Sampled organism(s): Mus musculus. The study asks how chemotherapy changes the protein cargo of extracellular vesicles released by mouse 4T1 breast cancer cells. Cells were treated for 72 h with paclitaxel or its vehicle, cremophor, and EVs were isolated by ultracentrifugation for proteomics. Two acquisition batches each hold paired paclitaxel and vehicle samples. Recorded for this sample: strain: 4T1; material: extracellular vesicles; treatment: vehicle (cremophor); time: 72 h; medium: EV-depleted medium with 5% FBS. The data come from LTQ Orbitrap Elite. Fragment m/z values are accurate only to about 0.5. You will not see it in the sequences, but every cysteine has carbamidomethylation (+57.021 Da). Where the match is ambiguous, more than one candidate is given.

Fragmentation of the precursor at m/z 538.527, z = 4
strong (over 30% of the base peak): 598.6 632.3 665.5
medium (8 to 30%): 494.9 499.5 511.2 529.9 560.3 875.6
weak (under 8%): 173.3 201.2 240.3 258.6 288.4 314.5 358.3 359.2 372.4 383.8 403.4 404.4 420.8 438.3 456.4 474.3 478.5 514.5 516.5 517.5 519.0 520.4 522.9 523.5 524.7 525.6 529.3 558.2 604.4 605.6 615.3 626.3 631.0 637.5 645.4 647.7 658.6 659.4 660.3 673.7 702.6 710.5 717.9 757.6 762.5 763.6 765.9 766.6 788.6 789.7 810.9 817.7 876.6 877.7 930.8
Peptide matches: no peptide assigned
Precursor neutral mass: 2150.079 Da